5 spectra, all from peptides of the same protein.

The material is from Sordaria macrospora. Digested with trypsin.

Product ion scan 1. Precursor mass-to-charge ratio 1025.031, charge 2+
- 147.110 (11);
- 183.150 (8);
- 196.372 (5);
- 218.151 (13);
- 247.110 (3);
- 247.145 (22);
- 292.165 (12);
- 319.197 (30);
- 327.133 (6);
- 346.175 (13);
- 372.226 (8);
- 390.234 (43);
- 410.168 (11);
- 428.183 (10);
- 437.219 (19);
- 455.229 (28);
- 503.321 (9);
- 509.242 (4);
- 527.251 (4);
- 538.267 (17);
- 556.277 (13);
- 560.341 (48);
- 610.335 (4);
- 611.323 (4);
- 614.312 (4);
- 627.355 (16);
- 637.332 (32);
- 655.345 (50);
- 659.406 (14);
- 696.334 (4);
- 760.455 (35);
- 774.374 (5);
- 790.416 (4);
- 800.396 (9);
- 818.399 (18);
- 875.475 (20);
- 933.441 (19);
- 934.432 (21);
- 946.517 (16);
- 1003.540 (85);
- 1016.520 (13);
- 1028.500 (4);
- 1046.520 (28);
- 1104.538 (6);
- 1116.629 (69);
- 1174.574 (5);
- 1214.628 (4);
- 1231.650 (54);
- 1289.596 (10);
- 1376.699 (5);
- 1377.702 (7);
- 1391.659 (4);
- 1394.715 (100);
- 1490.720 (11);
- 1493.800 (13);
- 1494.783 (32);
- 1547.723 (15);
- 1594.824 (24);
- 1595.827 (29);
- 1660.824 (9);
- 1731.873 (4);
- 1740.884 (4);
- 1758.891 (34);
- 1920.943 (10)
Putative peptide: KYYTVYDLGADTVGIATAK - 0.99
Identified fragments:
- 147.110 (11) (y_1);
- 183.150 (8) (?);
- 196.372 (5) (?);
- 218.151 (13) (y_2);
- 247.110 (3) (?);
- 247.145 (22) (?);
- 292.165 (12) (b_2);
- 319.197 (30) (y_3);
- 327.133 (6) (internal-YY);
- 346.175 (13) (?);
- 372.226 (8) (y_4-H2O);
- 390.234 (43) (y_4);
- 410.168 (11) (internal-YYT-H2O);
- 428.183 (10) (internal-YYT);
- 437.219 (19) (b_3-H2O);
- 455.229 (28) (b_3);
- 503.321 (9) (y_5);
- 509.242 (4) (?);
- 527.251 (4) (internal-YYTV);
- 538.267 (17) (b_4-H2O);
- 556.277 (13) (b_4);
- 560.341 (48) (y_6);
- 610.335 (4) (?);
- 611.323 (4) (?);
- 614.312 (4) (?);
- 627.355 (16) (?);
- 637.332 (32) (b_5-H2O);
- 655.345 (50) (b_5);
- 659.406 (14) (y_7);
- 696.334 (4) (?);
- 760.455 (35) (y_8);
- 774.374 (5) (?);
- 790.416 (4) (a_6);
- 800.396 (9) (b_6-H2O);
- 818.399 (18) (b_6);
- 875.475 (20) (y_9);
- 933.441 (19) (b_7);
- 934.432 (21) (?);
- 946.517 (16) (y_10);
- 1003.540 (85) (y_11);
- 1016.520 (13) (prec-NH3(2+));
- 1028.500 (4) (b_8-H2O);
- 1046.520 (28) (b_8);
- 1104.538 (6) (?);
- 1116.629 (69) (y_12);
- 1174.574 (5) (b_10);
- 1214.628 (4) (y_13-NH3);
- 1231.650 (54) (y_13);
- 1289.596 (10) (b_11);
- 1376.699 (5) (y_14-H2O);
- 1377.702 (7) (y_14-NH3);
- 1391.659 (4) (?);
- 1394.715 (100) (y_14);
- 1490.720 (11) (?);
- 1493.800 (13) (y_15);
- 1494.783 (32) (?);
- 1547.723 (15) (?);
- 1594.824 (24) (y_16);
- 1595.827 (29) (y_16 13C);
- 1660.824 (9) (?);
- 1731.873 (4) (?);
- 1740.884 (4) (y_17-NH3);
- 1758.891 (34) (?);
- 1920.943 (10) (y_18)

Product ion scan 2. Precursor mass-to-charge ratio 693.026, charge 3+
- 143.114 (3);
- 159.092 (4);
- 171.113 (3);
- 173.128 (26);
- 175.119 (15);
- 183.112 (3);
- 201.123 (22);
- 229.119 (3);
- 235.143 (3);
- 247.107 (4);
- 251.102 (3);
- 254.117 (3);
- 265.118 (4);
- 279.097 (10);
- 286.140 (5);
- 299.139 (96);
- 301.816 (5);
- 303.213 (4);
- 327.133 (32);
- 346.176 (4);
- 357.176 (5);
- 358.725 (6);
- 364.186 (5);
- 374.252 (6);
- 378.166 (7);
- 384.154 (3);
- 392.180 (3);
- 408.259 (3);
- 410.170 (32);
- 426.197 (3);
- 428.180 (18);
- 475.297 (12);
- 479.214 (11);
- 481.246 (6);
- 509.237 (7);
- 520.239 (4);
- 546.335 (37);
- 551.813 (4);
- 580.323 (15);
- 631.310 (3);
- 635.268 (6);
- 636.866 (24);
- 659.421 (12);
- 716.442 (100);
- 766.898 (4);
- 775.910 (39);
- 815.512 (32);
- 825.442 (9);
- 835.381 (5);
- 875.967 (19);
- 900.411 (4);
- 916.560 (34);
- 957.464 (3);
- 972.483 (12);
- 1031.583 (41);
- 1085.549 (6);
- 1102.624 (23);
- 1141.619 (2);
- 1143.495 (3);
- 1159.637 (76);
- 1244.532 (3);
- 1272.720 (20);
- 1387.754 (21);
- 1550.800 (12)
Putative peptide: YYTVYDLGADTVGIATAKR - 0.99
Identified fragments:
- 143.114 (3) (?);
- 159.092 (4) (?);
- 171.113 (3) (internal-LG);
- 173.128 (26) (internal-TV-CO);
- 175.119 (15) (y_1);
- 183.112 (3) (internal-TV-H2O);
- 201.123 (22) (internal-TV);
- 229.119 (3) (internal-DL);
- 235.143 (3) (?);
- 247.107 (4) (internal-YT-H2O);
- 251.102 (3) (internal-YD-CO);
- 254.117 (3) (?);
- 265.118 (4) (internal-YT);
- 279.097 (10) (internal-YD);
- 286.140 (5) (internal-DLG);
- 299.139 (96) (a_2);
- 301.816 (5) (?);
- 303.213 (4) (y_2);
- 327.133 (32) (b_2);
- 346.176 (4) (internal-YTV-H2O);
- 357.176 (5) (internal-DLGA);
- 358.725 (6) (y_7(2+));
- 364.186 (5) (internal-YTV);
- 374.252 (6) (y_3);
- 378.166 (7) (internal-VYD);
- 384.154 (3) (?);
- 392.180 (3) (internal-YDL);
- 408.259 (3) (y_8(2+));
- 410.170 (32) (b_3-H2O);
- 426.197 (3) (?);
- 428.180 (18) (b_3);
- 475.297 (12) (y_4);
- 479.214 (11) (internal-TVYD);
- 481.246 (6) (?);
- 509.237 (7) (b_4-H2O);
- 520.239 (4) (?);
- 546.335 (37) (y_5);
- 551.813 (4) (y_11(2+));
- 580.323 (15) (y_12(2+));
- 631.310 (3) (?);
- 635.268 (6) (?);
- 636.866 (24) (y_13(2+));
- 659.421 (12) (y_6);
- 716.442 (100) (y_7);
- 766.898 (4) (y_15-H2O(2+));
- 775.910 (39) (y_15(2+));
- 815.512 (32) (y_8);
- 825.442 (9) (y_16(2+));
- 835.381 (5) (?);
- 875.967 (19) (y_17(2+));
- 900.411 (4) (b_7-H2O);
- 916.560 (34) (y_9);
- 957.464 (3) (?);
- 972.483 (12) (?);
- 1031.583 (41) (y_10);
- 1085.549 (6) (?);
- 1102.624 (23) (y_11);
- 1141.619 (2) (y_12-H2O);
- 1143.495 (3) (b_10-H2O);
- 1159.637 (76) (y_12);
- 1244.532 (3) (b_11-H2O);
- 1272.720 (20) (y_13);
- 1387.754 (21) (y_14);
- 1550.800 (12) (y_15)

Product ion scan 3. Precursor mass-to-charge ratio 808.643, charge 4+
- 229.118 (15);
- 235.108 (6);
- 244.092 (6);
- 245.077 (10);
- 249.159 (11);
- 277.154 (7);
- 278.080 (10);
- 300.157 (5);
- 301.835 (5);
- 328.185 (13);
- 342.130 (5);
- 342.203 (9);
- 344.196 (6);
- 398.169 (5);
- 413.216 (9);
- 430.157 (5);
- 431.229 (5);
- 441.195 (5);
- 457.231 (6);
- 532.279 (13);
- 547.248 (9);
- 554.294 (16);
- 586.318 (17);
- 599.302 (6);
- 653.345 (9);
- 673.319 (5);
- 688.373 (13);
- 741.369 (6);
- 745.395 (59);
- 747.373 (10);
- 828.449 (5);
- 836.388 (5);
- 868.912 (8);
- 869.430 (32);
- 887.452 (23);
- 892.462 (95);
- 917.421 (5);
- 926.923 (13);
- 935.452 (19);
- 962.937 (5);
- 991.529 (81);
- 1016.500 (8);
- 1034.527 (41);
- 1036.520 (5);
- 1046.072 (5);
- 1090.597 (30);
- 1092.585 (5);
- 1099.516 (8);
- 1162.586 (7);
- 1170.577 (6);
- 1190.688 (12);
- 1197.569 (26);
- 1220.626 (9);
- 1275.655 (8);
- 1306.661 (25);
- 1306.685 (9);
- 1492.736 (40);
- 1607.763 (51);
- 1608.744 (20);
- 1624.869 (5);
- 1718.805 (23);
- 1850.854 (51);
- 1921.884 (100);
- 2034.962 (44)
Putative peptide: LVDEPVFSFYLADQDGESEVVFGGVNKDR - 0.99
Identified fragments:
- 229.118 (15) (internal-EV);
- 235.108 (6) (internal-FS);
- 244.092 (6) (internal-DQ);
- 245.077 (10) (internal-DE);
- 249.159 (11) (internal-YL-CO);
- 277.154 (7) (internal-YL);
- 278.080 (10) (?);
- 300.157 (5) (internal-LAD);
- 301.835 (5) (?);
- 328.185 (13) (b_3);
- 342.130 (5) (internal-DEP);
- 342.203 (9) (?);
- 344.196 (6) (internal-PVF);
- 398.169 (5) (internal-SFY);
- 413.216 (9) (?);
- 430.157 (5) (internal-ADQD);
- 431.229 (5) (internal-PVFS);
- 441.195 (5) (internal-VDEP);
- 457.231 (6) (b_4);
- 532.279 (13) (y_4);
- 547.248 (9) (?);
- 554.294 (16) (?);
- 586.318 (17) (?);
- 599.302 (6) (?);
- 653.345 (9) (b_6);
- 673.319 (5) (?);
- 688.373 (13) (y_6);
- 741.369 (6) (?);
- 745.395 (59) (y_7);
- 747.373 (10) (?);
- 828.449 (5) (?);
- 836.388 (5) (?);
- 868.912 (8) (?);
- 869.430 (32) (b_8-H2O);
- 887.452 (23) (b_8);
- 892.462 (95) (y_8);
- 917.421 (5) (y_17-NH3(2+));
- 926.923 (13) (?);
- 935.452 (19) (?);
- 962.937 (5) (?);
- 991.529 (81) (y_9);
- 1016.500 (8) (b_9-H2O);
- 1034.527 (41) (b_9);
- 1036.520 (5) (?);
- 1046.072 (5) (?);
- 1090.597 (30) (y_10);
- 1092.585 (5) (?);
- 1099.516 (8) (y_20(2+));
- 1162.586 (7) (?);
- 1170.577 (6) (?);
- 1190.688 (12) (?);
- 1197.569 (26) (b_10);
- 1220.626 (9) (?);
- 1275.655 (8) (?);
- 1306.661 (25) (?);
- 1306.685 (9) (y_12);
- 1492.736 (40) (y_14);
- 1607.763 (51) (y_15);
- 1608.744 (20) (?);
- 1624.869 (5) (?);
- 1718.805 (23) (y_16-NH3);
- 1850.854 (51) (y_17);
- 1921.884 (100) (y_18);
- 2034.962 (44) (y_19)

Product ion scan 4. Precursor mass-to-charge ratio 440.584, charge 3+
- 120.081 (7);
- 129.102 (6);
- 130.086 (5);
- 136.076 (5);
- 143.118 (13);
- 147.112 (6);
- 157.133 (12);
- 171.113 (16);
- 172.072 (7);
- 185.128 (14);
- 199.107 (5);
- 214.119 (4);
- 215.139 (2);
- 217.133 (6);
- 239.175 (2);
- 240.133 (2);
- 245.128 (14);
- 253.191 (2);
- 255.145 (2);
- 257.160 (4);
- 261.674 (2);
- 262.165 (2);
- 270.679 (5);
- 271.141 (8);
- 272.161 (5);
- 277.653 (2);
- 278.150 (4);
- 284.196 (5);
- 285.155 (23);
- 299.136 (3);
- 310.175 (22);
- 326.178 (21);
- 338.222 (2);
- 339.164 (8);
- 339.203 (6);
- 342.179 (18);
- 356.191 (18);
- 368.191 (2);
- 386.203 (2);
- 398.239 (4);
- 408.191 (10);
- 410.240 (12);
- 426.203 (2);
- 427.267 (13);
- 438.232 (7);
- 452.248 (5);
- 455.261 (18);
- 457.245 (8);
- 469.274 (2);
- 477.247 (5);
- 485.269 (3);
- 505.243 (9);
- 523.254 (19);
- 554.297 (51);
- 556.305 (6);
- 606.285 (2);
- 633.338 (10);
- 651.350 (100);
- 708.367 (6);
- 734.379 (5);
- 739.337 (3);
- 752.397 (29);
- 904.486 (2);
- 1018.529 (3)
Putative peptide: IAVNGITPPFYK - 0.99
Identified fragments:
- 120.081 (7) (imm F);
- 129.102 (6) (y_1-H2O);
- 130.086 (5) (y_1-NH3);
- 136.076 (5) (imm Y);
- 143.118 (13) (internal-AV-CO);
- 147.112 (6) (y_1);
- 157.133 (12) (a_2);
- 171.113 (16) (internal-AV);
- 172.072 (7) (internal-NG);
- 185.128 (14) (b_2);
- 199.107 (5) (internal-TP);
- 214.119 (4) (internal-VN);
- 215.139 (2) (internal-IT);
- 217.133 (6) (internal-PF-CO);
- 239.175 (2) (?);
- 240.133 (2) (?);
- 245.128 (14) (internal-PF);
- 253.191 (2) (?);
- 255.145 (2) (?);
- 257.160 (4) (?);
- 261.674 (2) (?);
- 262.165 (2) (?);
- 270.679 (5) (?);
- 271.141 (8) (internal-VNG);
- 272.161 (5) (internal-GIT);
- 277.653 (2) (y_4(2+));
- 278.150 (4) (?);
- 284.196 (5) (b_3);
- 285.155 (23) (internal-AVN);
- 299.136 (3) (?);
- 310.175 (22) (y_2);
- 326.178 (21) (y_5(2+));
- 338.222 (2) (?);
- 339.164 (8) (?);
- 339.203 (6) (?);
- 342.179 (18) (internal-PPF);
- 356.191 (18) (?);
- 368.191 (2) (y_6-NH3(2+));
- 386.203 (2) (internal-NGIT);
- 398.239 (4) (b_4);
- 408.191 (10) (internal-PFY);
- 410.240 (12) (?);
- 426.203 (2) (?);
- 427.267 (13) (a_5);
- 438.232 (7) (b_5-NH3);
- 452.248 (5) (?);
- 455.261 (18) (b_5);
- 457.245 (8) (y_3);
- 469.274 (2) (?);
- 477.247 (5) (?);
- 485.269 (3) (?);
- 505.243 (9) (internal-PPFY);
- 523.254 (19) (?);
- 554.297 (51) (y_4);
- 556.305 (6) (?);
- 606.285 (2) (?);
- 633.338 (10) (?);
- 651.350 (100) (y_5);
- 708.367 (6) (?);
- 734.379 (5) (?);
- 739.337 (3) (?);
- 752.397 (29) (y_6);
- 904.486 (2) (y_8-H2O);
- 1018.529 (3) (y_9-H2O)

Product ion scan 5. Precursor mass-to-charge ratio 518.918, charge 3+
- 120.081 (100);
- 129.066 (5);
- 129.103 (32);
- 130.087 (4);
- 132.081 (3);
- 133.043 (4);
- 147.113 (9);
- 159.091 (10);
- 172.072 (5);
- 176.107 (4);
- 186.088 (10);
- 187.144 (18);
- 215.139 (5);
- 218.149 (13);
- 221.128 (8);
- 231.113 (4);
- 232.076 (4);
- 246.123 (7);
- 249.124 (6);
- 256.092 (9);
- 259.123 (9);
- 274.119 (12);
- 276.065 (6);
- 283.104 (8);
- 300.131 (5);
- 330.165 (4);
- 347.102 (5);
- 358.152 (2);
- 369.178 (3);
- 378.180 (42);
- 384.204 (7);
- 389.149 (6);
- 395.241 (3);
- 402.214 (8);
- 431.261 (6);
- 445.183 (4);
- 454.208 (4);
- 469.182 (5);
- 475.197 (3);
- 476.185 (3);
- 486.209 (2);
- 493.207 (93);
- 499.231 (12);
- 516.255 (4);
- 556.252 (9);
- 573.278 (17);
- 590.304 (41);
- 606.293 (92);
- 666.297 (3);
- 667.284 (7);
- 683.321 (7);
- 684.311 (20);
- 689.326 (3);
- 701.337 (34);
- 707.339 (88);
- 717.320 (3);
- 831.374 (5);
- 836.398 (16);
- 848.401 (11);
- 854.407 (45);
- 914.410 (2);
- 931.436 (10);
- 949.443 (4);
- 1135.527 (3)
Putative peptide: KSWNGQFTIDC(cam)AK - 0.99
Identified fragments:
- 120.081 (100) (imm F);
- 129.066 (5) (?);
- 129.103 (32) (y_1-H2O);
- 130.087 (4) (y_1-NH3);
- 132.081 (3) (?);
- 133.043 (4) (imm C(cam));
- 147.113 (9) (y_1);
- 159.091 (10) (imm W);
- 172.072 (5) (internal-NG);
- 176.107 (4) (?);
- 186.088 (10) (internal-GQ);
- 187.144 (18) (internal-TI-CO);
- 215.139 (5) (internal-TI);
- 218.149 (13) (y_2);
- 221.128 (8) (internal-FT-CO);
- 231.113 (4) (internal-FT-H2O);
- 232.076 (4) (internal-C(cam)A);
- 246.123 (7) (internal-SW-CO);
- 249.124 (6) (internal-FT);
- 256.092 (9) (?);
- 259.123 (9) (?);
- 274.119 (12) (internal-SW);
- 276.065 (6) (internal-DC(cam));
- 283.104 (8) (?);
- 300.131 (5) (internal-NGQ);
- 330.165 (4) (internal-TID);
- 347.102 (5) (internal-DC(cam)A);
- 358.152 (2) (internal-WNG);
- 369.178 (3) (?);
- 378.180 (42) (y_3);
- 384.204 (7) (b_3-H2O);
- 389.149 (6) (internal-IDC(cam));
- 395.241 (3) (?);
- 402.214 (8) (b_3);
- 431.261 (6) (?);
- 445.183 (4) (internal-SWNG);
- 454.208 (4) (?);
- 469.182 (5) (?);
- 475.197 (3) (y_4-H2O);
- 476.185 (3) (y_4-NH3);
- 486.209 (2) (internal-WNGQ);
- 493.207 (93) (y_4);
- 499.231 (12) (b_4-NH3);
- 516.255 (4) (b_4);
- 556.252 (9) (b_5-NH3);
- 573.278 (17) (b_5);
- 590.304 (41) (?);
- 606.293 (92) (y_5);
- 666.297 (3) (?);
- 667.284 (7) (?);
- 683.321 (7) (b_6-H2O);
- 684.311 (20) (b_6-NH3);
- 689.326 (3) (y_6-H2O);
- 701.337 (34) (b_6);
- 707.339 (88) (y_6);
- 717.320 (3) (?);
- 831.374 (5) (b_7-NH3);
- 836.398 (16) (y_7-H2O);
- 848.401 (11) (b_7);
- 854.407 (45) (y_7);
- 914.410 (2) (?);
- 931.436 (10) (b_8-H2O);
- 949.443 (4) (?);
- 1135.527 (3) (y_10-H2O)

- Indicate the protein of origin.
  Peptidase A1 domain-containing protein (SMACR_03712, A0A8S8ZYK3).

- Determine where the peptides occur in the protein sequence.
  IAVNGITPPFYK (199-210), LVDEPVFSFYLADQDGESEVVFGGVNKDR (216-244), KSWNGQFTIDCAK (308-320), KYYTVYDLGADTVGIATAK (377-395), YYTVYDLGADTVGIATAKR (378-396).

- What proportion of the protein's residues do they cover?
  19% of the sequence (74 out of 396 residues).